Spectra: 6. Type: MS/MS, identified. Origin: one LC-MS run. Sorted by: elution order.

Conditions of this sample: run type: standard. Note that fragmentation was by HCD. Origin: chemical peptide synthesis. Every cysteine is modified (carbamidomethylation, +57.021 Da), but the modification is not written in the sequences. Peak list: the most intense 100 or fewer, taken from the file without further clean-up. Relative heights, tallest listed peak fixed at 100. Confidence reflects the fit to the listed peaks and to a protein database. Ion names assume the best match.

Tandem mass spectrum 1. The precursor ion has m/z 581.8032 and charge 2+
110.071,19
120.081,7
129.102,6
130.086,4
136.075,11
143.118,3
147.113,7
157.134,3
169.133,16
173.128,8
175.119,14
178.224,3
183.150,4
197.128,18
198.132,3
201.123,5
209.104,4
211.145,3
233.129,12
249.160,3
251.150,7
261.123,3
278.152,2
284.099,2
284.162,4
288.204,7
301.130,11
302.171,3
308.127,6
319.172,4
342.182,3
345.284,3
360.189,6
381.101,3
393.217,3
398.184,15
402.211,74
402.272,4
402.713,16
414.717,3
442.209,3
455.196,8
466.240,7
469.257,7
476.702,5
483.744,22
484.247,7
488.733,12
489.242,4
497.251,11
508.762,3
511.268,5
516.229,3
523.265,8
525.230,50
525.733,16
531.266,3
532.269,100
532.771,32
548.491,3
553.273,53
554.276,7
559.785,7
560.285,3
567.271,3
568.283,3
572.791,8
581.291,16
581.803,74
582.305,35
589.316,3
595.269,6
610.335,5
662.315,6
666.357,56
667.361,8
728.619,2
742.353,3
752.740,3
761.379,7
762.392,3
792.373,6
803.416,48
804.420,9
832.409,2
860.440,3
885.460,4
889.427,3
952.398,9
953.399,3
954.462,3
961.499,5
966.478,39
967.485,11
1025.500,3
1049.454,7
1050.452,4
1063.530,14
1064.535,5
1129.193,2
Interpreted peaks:
y1	175.119
y3	319.172
y4	466.240
y5	553.273
y6	666.357
y7	803.416
y7²⁺	402.211
y8	966.478
y8²⁺	483.744
y9	1063.530
y9²⁺	532.269
b2	197.128
b3	360.189
b4	497.251
b5	610.335
y9-H2O²⁺	523.265
b3-H2O	342.182
a2	169.133
a4	469.257
parent²⁺	581.803
int IS-CO	173.128
int IS	201.123
int PY-CO	233.129
int HI	251.150
int PY	261.123
int YH	301.130
int PYH	398.184
int PYHI	511.268
imm(H)	110.071
imm(F)	120.081
imm(Y)	136.075
b2 iso1	198.132
y7²⁺ iso1	402.713
y8²⁺ iso1	484.247
y9²⁺ iso1	532.771
y5 iso1	554.276
parent²⁺ iso1	582.305
y6 iso1	667.361
y7 iso1	804.420
y8 iso1	967.485
y9 iso1	1064.535
First choice: VPYHISFGSR
Reliability: very strong, 99%
Modified residues: none
Calculated mass: 1161.5931 Da
Observed mass: 1161.592 Da
Residues the ladder does not order: G8-S9

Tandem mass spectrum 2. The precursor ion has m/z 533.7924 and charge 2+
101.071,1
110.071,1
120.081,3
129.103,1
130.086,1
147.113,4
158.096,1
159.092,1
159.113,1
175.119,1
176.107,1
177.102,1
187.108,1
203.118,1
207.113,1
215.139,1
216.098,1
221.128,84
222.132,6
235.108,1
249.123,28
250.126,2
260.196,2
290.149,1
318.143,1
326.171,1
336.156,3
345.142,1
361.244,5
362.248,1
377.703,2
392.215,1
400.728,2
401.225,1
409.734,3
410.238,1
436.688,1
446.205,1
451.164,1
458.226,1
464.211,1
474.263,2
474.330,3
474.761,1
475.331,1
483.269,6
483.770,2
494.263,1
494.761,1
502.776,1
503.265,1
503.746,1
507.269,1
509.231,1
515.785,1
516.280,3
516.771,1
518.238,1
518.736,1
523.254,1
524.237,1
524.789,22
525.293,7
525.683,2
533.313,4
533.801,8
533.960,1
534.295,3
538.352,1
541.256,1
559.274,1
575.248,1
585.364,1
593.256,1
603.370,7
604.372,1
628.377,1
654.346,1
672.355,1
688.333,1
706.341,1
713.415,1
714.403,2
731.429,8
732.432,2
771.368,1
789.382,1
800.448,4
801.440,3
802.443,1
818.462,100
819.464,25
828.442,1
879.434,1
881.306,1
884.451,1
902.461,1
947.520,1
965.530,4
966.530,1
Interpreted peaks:
y1	147.113
y2	260.196
y3	361.244
y4	474.330
y5	603.370
y6	731.429
y7	818.462
y7²⁺	409.734
y8	965.530
y8²⁺	483.269
b2	249.123
b3	336.156
b4	464.211
b5	593.256
b6	706.341
y1-H2O	129.103
y1-NH3	130.086
y5-H2O	585.364
y6-H2O	713.415
y6-NH3	714.403
y7-H2O	800.448
y7-NH3	801.440
y7-H2O²⁺	400.728
y7-NH3²⁺	401.225
y8-H2O	947.520
y8-H2O²⁺	474.263
b3-H2O	318.143
b4-H2O	446.205
b5-H2O	575.248
b6-H2O	688.333
b7-H2O	789.382
b8-H2O	902.461
a2	221.128
parent-H2O²⁺	524.789
int FS-CO	207.113
int LT	215.139
int SQ	216.098
int FS	235.108
int SQE	345.142
int SQEL	458.226
imm(Q)	101.071
imm(F)	120.081
a2 iso1	222.132
b2 iso1	250.126
y3 iso1	362.248
y7²⁺ iso1	410.238
y8-H2O²⁺ iso1	474.761
y4 iso1	475.331
y8²⁺ iso1	483.770
parent-H2O²⁺ iso1	525.293
y5 iso1	604.372
y6 iso1	732.432
y7-NH3 iso1	802.443
y7 iso1	819.464
y8 iso1	966.530
First choice: TFSQELTLK
Reliability: very strong, 99%
Modified residues: none
Calculated mass: 1065.5706 Da
Observed mass: 1065.570 Da
Residues the ladder does not order: none

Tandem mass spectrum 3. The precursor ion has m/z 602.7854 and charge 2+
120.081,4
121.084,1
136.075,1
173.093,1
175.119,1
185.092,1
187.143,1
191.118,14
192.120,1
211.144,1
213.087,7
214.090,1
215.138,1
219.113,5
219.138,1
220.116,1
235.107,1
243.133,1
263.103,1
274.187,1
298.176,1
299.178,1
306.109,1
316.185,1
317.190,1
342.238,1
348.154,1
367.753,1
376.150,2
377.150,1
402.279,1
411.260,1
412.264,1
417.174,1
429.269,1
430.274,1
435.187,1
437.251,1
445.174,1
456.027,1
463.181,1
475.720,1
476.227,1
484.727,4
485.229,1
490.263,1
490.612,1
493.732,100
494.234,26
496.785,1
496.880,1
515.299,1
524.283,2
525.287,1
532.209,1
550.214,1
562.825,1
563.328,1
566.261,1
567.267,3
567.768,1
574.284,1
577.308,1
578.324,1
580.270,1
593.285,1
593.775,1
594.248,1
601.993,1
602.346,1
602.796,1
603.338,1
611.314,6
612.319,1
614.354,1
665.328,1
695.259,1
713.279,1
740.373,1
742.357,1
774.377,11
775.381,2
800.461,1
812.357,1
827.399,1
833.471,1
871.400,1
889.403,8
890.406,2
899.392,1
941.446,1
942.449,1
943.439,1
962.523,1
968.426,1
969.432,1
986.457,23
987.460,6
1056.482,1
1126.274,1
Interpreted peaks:
y1	175.119
y2	274.187
y3	437.251
y4	524.283
y5	611.314
y6	774.377
y7	889.403
y8	986.457
y8²⁺	493.732
y9²⁺	567.267
b2	219.113
y7-H2O	871.400
y8-NH3	969.432
y8-H2O²⁺	484.727
a2	191.118
parent-H2O²⁺	593.775
int PD-CO	185.092
int PD	213.087
int PDY	376.150
int PDYS	463.181
int PDYSS	550.214
int PDYSSY	713.279
imm(F)	120.081
imm(Y)	136.075
imm(F) iso1	121.084
a2 iso1	192.120
int PD iso1	214.090
b2 iso1	220.116
int PDY iso1	377.150
y8-H2O²⁺ iso1	485.229
y8²⁺ iso1	494.234
y4 iso1	525.287
y9²⁺ iso1	567.768
y5 iso1	612.319
y6 iso1	775.381
y7 iso1	890.406
y8 iso1	987.460
First choice: AFPDYSSYVR
Reliability: very strong, 99%
Modified residues: none
Calculated mass: 1203.5560 Da
Observed mass: 1203.556 Da
Residues the ladder does not order: none

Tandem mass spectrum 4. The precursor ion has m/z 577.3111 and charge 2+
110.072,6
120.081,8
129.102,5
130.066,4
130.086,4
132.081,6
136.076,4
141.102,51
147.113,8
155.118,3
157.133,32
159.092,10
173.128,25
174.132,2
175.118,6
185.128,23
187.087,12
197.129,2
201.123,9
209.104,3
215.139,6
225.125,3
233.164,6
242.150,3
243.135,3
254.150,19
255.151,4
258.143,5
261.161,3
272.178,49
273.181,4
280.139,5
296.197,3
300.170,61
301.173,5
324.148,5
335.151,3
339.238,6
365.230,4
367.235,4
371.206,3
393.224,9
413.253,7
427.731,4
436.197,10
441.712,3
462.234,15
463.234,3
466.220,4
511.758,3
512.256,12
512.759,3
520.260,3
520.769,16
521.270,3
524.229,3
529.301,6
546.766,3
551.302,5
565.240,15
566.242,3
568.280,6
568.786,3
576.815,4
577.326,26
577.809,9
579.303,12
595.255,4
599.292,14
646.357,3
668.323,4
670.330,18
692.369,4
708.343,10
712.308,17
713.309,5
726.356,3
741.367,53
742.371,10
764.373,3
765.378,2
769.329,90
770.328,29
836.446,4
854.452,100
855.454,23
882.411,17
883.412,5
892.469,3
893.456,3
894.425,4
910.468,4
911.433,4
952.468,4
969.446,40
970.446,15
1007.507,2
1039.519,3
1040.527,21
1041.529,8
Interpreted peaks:
y1	147.113
y3	462.234
y4	599.292
y5	670.330
y6	741.367
y7	854.452
y7²⁺	427.731
y8	1040.527
y8²⁺	520.769
b2	300.170
b3	413.253
b8	1007.507
y1-H2O	129.102
y1-NH3	130.086
y2-H2O	258.143
y7-H2O	836.446
y8-NH3²⁺	512.256
a2	272.178
int AH	209.104
int AAH	280.139
int HW	324.148
int WLA	371.206
int LAAH	393.224
int AAHW	466.220
int AHWE	524.229
imm(H)	110.072
imm(W)	159.092
a2 iso1	273.181
b2 iso1	301.173
y3 iso1	463.234
y8-NH3²⁺ iso1	512.759
y8²⁺ iso1	521.270
y6 iso1	742.371
y7 iso1	855.454
y8 iso1	1041.529
First choice: IWLAAHWEK
Reliability: very strong, 99%
Modified residues: none
Calculated mass: 1152.6080 Da
Observed mass: 1152.608 Da
Residues the ladder does not order: W7-E8
Likely interfering peptide: ALSIGFETCR [z=2] - y1 175.118, b2 185.128, y2 335.151, y3 436.197, y4 565.240, y5 712.308, y6 769.329, y7 882.411, y8 969.446

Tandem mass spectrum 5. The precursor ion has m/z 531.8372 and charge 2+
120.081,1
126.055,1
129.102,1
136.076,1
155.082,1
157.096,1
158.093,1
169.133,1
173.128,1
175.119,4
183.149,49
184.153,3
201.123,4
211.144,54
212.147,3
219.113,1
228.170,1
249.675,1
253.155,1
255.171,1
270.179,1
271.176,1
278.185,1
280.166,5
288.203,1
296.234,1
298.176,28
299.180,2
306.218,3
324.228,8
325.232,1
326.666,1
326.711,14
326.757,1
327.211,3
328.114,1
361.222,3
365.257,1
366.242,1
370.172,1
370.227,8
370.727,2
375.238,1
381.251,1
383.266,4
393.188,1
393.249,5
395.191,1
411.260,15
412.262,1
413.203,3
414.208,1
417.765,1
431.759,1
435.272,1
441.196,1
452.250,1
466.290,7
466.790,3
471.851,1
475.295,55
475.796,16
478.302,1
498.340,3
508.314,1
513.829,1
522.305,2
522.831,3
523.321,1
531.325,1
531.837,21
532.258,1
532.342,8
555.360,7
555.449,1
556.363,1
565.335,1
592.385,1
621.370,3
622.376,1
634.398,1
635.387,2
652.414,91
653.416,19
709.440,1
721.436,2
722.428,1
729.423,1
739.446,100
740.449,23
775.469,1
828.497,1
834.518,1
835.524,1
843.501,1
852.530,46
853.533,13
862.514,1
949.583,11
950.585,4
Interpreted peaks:
y1	175.119
y2	288.203
y4	498.340
y5	555.360
y5²⁺	278.185
y6	652.414
y6²⁺	326.711
y7	739.446
y7²⁺	370.227
y8	852.530
y9	949.583
y9²⁺	475.295
b2	211.144
b3	324.228
b4	411.260
b5	508.314
b6	565.335
b8	775.469
y1-NH3	158.093
y2-NH3	271.176
y6-NH3	635.387
y7-H2O	721.436
y7-H2O²⁺	361.222
y8-H2O	834.518
y8-H2O²⁺	417.765
y9-H2O²⁺	466.290
b3-H2O	306.218
b4-H2O	393.249
a2	183.149
a3	296.234
a4	383.266
parent-H2O²⁺	522.831
parent-NH3²⁺	523.321
parent²⁺	531.837
int PG	155.082
int IS-CO	173.128
int IS	201.123
int PIS-H2O	280.166
int PIS	298.176
int GPLL	381.251
int PISPG	452.250
int PGPLL	478.302
a2 iso1	184.153
b2 iso1	212.147
int PIS iso1	299.180
b3 iso1	325.232
y6²⁺ iso1	327.211
y7²⁺ iso1	370.727
b4 iso1	412.262
y9-H2O²⁺ iso1	466.790
y9²⁺ iso1	475.796
parent²⁺ iso1	532.342
y5 iso1	556.363
y6 iso1	653.416
y7 iso1	740.449
y8-H2O iso1	835.524
y8 iso1	853.533
y9 iso1	950.585
First choice: LPISPGPLLR
Reliability: very strong, 99%
Modified residues: none
Calculated mass: 1061.6597 Da
Observed mass: 1061.660 Da
Residues the ladder does not order: P7-L8

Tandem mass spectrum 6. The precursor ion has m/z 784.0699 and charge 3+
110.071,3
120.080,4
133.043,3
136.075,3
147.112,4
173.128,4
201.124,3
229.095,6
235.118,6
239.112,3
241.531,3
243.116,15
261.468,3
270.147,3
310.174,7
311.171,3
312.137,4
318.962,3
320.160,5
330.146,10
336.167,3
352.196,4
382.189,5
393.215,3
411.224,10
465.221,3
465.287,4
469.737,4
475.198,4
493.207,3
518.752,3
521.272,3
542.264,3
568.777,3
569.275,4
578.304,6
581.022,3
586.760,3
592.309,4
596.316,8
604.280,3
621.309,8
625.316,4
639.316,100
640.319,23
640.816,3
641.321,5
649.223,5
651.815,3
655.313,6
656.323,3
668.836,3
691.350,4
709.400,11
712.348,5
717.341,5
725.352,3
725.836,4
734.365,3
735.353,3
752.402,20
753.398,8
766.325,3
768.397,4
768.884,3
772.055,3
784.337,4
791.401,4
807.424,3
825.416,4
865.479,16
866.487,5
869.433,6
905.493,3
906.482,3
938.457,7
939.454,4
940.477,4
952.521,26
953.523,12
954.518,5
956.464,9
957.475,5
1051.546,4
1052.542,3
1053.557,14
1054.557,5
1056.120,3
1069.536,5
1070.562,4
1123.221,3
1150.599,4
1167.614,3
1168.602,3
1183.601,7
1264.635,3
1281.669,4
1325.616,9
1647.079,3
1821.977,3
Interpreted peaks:
y1	147.112
y2	310.174
y3	411.224
y4	542.264
y5	639.316
y5²⁺	320.160
y6	752.402
y7	865.479
y8	952.521
y9	1053.557
y10	1167.614
y11	1281.669
b3	382.189
b5	596.316
b6	709.400
b7	869.433
b8	956.464
b9	1069.536
b10	1183.601
b10²⁺	592.309
y3-H2O	393.215
y5-H2O	621.309
y10-NH3	1150.599
y11-NH3	1264.635
b4-H2O	465.221
b5-H2O	578.304
b8-H2O	938.457
b8-H2O²⁺	469.737
b9-H2O	1051.546
b13-H2O²⁺	734.365
b14-NH3²⁺	791.401
int SL-CO	173.128
int SL	201.124
int NN	229.095
int PH	235.118
int HT	239.112
int PMT-H2O	312.137
int PMT	330.146
int PHT	336.167
int HTL	352.196
int CSLN	475.198
imm(H)	110.071
imm(F)	120.080
imm(C(cam))	133.043
imm(Y)	136.075
y5 iso1	640.319
y5 iso2	641.321
y7 iso1	866.487
b8-H2O iso1	939.454
y8 iso1	953.523
y8 iso2	954.518
b8 iso1	957.475
b9-H2O iso1	1052.542
y9 iso1	1054.557
First choice: FPHTLICSLNNTSLIPMTYK
Reliability: very strong, 99%
Modified residues: only the fixed ones
Calculated mass: 2349.1861 Da
Observed mass: 2349.188 Da
Residues the ladder does not order: F1-H3, T4-L5